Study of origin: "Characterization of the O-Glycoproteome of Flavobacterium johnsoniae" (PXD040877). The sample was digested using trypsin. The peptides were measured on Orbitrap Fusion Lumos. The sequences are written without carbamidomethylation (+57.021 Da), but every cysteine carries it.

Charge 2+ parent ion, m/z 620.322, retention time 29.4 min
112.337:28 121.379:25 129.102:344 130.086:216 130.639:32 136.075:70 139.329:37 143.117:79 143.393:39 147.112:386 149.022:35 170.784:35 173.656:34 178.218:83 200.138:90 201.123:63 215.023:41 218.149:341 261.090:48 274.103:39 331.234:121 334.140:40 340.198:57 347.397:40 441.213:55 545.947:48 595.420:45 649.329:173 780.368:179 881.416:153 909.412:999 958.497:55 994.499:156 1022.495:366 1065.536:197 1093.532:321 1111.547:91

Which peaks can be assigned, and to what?
147.11 -> y1 | 218.15 -> y2 | 331.23 -> y3 | 649.33 -> b5 | 780.37 -> b6 | 909.41 -> b7 | 1022.50 -> b8 | 1093.53 -> b9 | 129.10 -> y1-H2O | 130.09 -> y1-NH3 | 200.14 -> y2-H2O | 201.12 -> y2-NH3 | 340.20 -> b3-NH3 | 881.42 -> a7 | 994.50 -> a8 | 1065.54 -> a9 | 261.09 -> EM internal | 136.08 -> imm. Y

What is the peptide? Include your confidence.
  SRLYEMELAK	very strong, 98%

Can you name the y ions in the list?
y1, y2 and y3.

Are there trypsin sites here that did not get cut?
Uncut after R2; total 1.